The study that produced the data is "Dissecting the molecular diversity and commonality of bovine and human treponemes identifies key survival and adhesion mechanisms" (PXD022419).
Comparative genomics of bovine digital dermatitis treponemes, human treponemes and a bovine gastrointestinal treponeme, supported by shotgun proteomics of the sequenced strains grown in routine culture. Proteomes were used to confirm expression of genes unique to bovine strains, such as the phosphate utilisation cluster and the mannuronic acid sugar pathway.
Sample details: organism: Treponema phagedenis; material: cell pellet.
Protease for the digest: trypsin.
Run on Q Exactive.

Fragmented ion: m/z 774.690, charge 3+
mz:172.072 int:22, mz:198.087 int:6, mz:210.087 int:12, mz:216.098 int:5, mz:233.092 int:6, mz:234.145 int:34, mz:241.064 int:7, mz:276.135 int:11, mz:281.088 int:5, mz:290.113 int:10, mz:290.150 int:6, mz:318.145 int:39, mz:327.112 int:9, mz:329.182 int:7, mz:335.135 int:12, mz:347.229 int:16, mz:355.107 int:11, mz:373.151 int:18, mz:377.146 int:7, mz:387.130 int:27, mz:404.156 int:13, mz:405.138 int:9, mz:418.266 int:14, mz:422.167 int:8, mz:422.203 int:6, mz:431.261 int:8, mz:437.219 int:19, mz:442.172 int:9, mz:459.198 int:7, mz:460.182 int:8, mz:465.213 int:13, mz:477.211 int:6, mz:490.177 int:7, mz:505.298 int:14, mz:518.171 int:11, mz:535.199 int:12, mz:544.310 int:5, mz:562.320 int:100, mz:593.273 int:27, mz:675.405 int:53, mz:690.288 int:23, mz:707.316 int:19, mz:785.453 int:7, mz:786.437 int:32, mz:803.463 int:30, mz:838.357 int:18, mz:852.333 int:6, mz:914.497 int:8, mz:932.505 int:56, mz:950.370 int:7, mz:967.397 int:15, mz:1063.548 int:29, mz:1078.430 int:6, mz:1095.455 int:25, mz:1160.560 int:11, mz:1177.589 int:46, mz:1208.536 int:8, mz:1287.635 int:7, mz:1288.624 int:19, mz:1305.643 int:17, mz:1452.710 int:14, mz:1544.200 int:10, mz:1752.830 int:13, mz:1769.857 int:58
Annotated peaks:
234.145  y2 +SK
347.229  y3 +L
418.266  y4 +A
505.298  y5 +S
562.320  y6 +G
675.405  y7 +I
803.463  y8 +Q
932.505  y9 +E
1063.548  y10 +M
1177.589  y11 +N
1305.643  y12 +Q
1452.710  y13 +F
1769.857  y16 +PGY
172.072  b2 +GN
335.135  b3 +Y
422.167  b4 +S
544.310  y6-18
785.453  y8-18
786.437  y8-17
914.497  y9-18
1160.560  y11-17
1287.635  y12-18
1288.624  y12-17
1752.830  y16-17
404.156  b4-18
405.138  b4-17
535.199  b5-18
852.333  b8-18
198.087  int GSA-18
216.098  int GSA
276.135  int FQ
318.145  int PGY
329.182  int IGSA
465.213  int PGYF
593.273  int PGYFQ
707.316  int PGYFQN
Best hit: GNYSMPGYFQNMEQIGSALSK
Probability: 99%
Modifications: none
Formula: C101H152N26O33S2
Theoretical neutral mass: 2321.0457 Da
Intensity explained: 72%
Measured neutral mass: 2321.048 Da
Stretches of unproven order: G1-N2, P6-Y8, S20-K21